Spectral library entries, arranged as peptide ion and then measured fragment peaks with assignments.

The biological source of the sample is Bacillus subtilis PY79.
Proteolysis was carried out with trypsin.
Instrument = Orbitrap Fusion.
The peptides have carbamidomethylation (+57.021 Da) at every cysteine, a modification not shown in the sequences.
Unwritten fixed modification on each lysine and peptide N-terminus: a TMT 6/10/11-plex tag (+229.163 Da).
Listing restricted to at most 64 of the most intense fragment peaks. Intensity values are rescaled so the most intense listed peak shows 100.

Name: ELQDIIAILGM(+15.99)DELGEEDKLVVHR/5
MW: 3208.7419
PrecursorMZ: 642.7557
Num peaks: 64
110.0713 3 imm H
120.0811 4
124.0397 3
136.0760 2
157.1340 9 internal IA-CO
175.1194 9 y1
185.1290 8 internal IA
199.1810 3
201.1239 3
230.1709 12 whole tag
245.0776 2 internal DE
259.2685 27
295.1524 2 y2-NH3
298.2136 3 internal IIA
312.1789 4 y2
320.0922 3 internal GM(+15.99)D
331.2190 3 a1
359.2141 10 b1
376.2770 7
411.2476 6 y3
430.2514 3
444.3034 2 a2
447.3146 3
463.3095 3
472.2985 14 b2
489.3252 6
510.3163 3 y4
544.3312 2
546.2630 3
558.3103 9
594.3831 3
600.3577 15 b3
623.4005 2 y5
715.3849 100 b4
785.4387 3
800.4750 5 a5
828.4693 43 b5
901.4871 3
941.5530 9 b6
980.6596 24 y6
1000.5535 3
1012.5886 13 b7
1095.6820 9 y7
1099.6194 3
1224.7316 11 y8
1252.6646 4
1284.7832 8
1353.7732 7 y9
1392.7717 2 y10-H2O
1410.7937 62 y10
1523.8870 36 y11
1634.9109 9 y12-H2O
1652.9222 18 y12
1749.9208 3
1767.9496 27 y13
1850.9858 6 y14-CH4SO
1889.9927 5
1908.0065 48 y15-CH4SO
1914.9811 2 y14
1953.9851 2 y15-H2O
1972.0045 15 y15
2003.0767 4
2021.0913 18 y16-CH4SO
2085.0898 6 y16
Match probability: 0.99

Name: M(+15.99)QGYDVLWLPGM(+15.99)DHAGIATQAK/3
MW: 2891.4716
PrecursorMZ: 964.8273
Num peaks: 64
110.0713 10 imm H
136.0757 3 imm Y
155.0817 3
159.0918 28 imm W
176.1597 4
178.2338 6
188.1598 4
209.1034 3
230.1705 33 whole tag
248.1811 4
253.0935 3
259.2676 100
285.2130 3
313.2078 3
353.1462 5
358.2296 3
376.2766 20 y1
417.1451 3 internal PGM(+15.99)D
441.2667 5 b2-CH4SO
447.3141 13 y2
459.2782 2
462.2104 6
490.2054 7
498.2893 3 b3-CH4SO
526.2089 4
533.2479 3
558.3469 4 y3-NH3
561.2429 5
562.2870 3 b3
575.3731 10 y3
618.2647 5
633.3575 3
661.3524 5 b4-CH4SO
676.4210 15 y4
703.3540 3
725.3499 2 b4
731.3489 3
747.4581 27 y5
776.3797 50 b5-CH4SO
802.3896 2
840.3785 27 b5
847.4550 4
860.5420 5 y6
875.4488 32 b6-CH4SO
903.4809 3
917.5645 28 y7
939.4478 20 b6
960.5392 5
988.5327 36 b7-CH4SO
988.6097 2 y8
1045.5552 2
1052.5315 19 b7
1125.6600 8 y9
1130.6195 4
1146.6161 7
1174.6145 14 b8-CH4SO
1226.6761 2
1238.6125 3 b8
1287.6960 8 b9-CH4SO
1320.6735 2
1477.8011 20 y13-CH4SO
1542.8073 3
1771.9341 2
1905.9585 3
Match probability: 0.98

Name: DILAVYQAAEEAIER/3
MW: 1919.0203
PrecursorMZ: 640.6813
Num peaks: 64
101.0711 3 imm Q
102.0550 1 imm E
110.0713 2
119.0495 2
120.0811 2
136.0761 46 imm Y
173.0922 1 internal AE-CO
175.1194 11 y1
178.2309 3
181.0977 5
200.1036 1 internal QA
201.0876 4 internal AE
230.1710 3 whole tag
235.1448 2 internal VY-CO
243.1347 1 internal IE
259.0933 2 internal EE
259.2727 7
263.1402 1 internal VY
269.1252 2
275.1037 2
287.1361 4 y2-NH3
292.1302 11 internal YQ
304.1626 4 y2
312.1200 2 internal AEE-H2O
330.1307 5 internal AEE
345.1983 8 b1
363.1674 2 internal YQA
376.2770 3
383.1574 2
400.2204 2 y3-NH3
401.1682 4 internal AAEE
417.2471 4 y3
430.2879 5 a2
452.7726 1
458.2828 16 b2
472.2049 2
488.2844 13 y4
543.3725 3 a3
571.3672 34 b3
599.3165 3 y5-H2O
614.4094 5 a4
617.3276 15 y5
642.4045 100 b4
713.4784 7 a5
728.3594 2 y6-H2O
740.4733 2
741.4733 77 b5
746.3701 17 y6
804.4332 2
817.4075 34 y7
870.4330 2 y8-H2O
876.5413 2 a6
888.4443 41 y8
904.5359 13 b6
917.5156 2
981.4665 1
998.4923 5 y9-H2O
999.4767 13 y9-NH3
1016.5026 12 y9
1032.5939 2 b7
1103.6376 4 b8
1144.5305 3
1179.5665 7 y10
1279.7476 1
Match probability: 0.99

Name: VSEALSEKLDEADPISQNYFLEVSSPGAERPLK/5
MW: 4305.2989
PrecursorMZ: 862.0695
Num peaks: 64
110.0717 2
120.0812 4 imm F
136.0761 5 imm Y
183.1498 3
201.1240 2 internal LS
216.0987 3 internal SQ
230.1709 10 whole tag
233.1656 3 internal FL-CO
243.1348 3 internal LE
248.1816 2
250.1194 2
259.2686 28
261.1608 2 internal FL
301.2448 2 a1
329.2398 3 b1
330.1420 2 internal SQN
376.2771 5 y1
545.3151 4 b3
586.4151 6 y3
616.3529 6 b4
729.4370 4 b5
742.5165 2 y4
901.4897 2
924.5015 3
945.5122 2 b7
1079.6422 5 y8-NH3
1096.6699 15 y8
1113.6068 3
1117.5618 2
1166.6799 2 y9-NH3
1183.7012 9 y9
1212.6772 3
1270.7330 21 y10
1274.7725 2 a8
1302.7710 10 b8
1341.7206 3
1369.8003 16 y11
1387.8604 2 a9
1415.8551 6 b9
1454.8022 3
1480.8356 3 y12-H2O
1498.8414 15 y12
1530.8730 20 b10
1611.9167 13 y13
1631.9294 5 a11
1659.9240 12 b11
1688.8584 3
1702.9669 2 a12
1730.9629 10 b12
1747.9878 2
1759.0010 13 y14
1827.9780 7 b13-H2O
1845.9886 100 b13
1855.0569 4
1922.0585 3 y15
1943.0403 8 b14
2028.1285 4 a15
2037.1061 2
2056.1265 12 b15
2125.1436 5 b16-H2O
2143.1543 2 b16
2253.2007 2 b17-H2O
2385.2585 3 b18
2548.3191 2 b19
Match probability: 0.99

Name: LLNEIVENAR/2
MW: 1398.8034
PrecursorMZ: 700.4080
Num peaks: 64
102.0552 2 imm E
110.0715 10
120.0811 5
136.0760 7
159.0921 1
169.1340 2
175.1194 8 y1
176.1601 5
183.1496 1
188.1601 5
193.0976 1
199.1083 2
201.1238 2
227.1034 3
229.1306 1 y2-NH3
230.1708 42 whole tag
244.0936 2
246.1569 1 y2
248.1815 12
259.2666 100
315.1776 3
315.2605 8 a1
329.2397 2
343.1731 2 y3-NH3
343.2555 11 b1
357.1780 3 internal LNE
359.2144 2
360.2001 4 y3
376.2770 14
386.2617 1
433.2990 2
455.2623 2
456.3400 4 b2
470.2624 1 internal LNEI
473.3303 4
475.3455 3
489.3617 2
490.3216 2
529.3204 5
570.3837 7 b3
586.3776 2
587.3316 2
588.3142 2 y5
629.3907 2
666.3802 3
671.4314 4
676.3558 2
736.3744 1
784.5175 2 a5
799.4514 1
812.5112 11 b5
830.4415 2 y7
858.4374 1
911.5792 4 b6
928.5168 1
930.4560 2
944.4831 6 y8
1040.6237 3 b7
1057.5669 11 y9
1154.6661 1 b8
1170.6498 5
1224.6635 8
1241.6836 32
1382.7968 3
Match probability: 0.99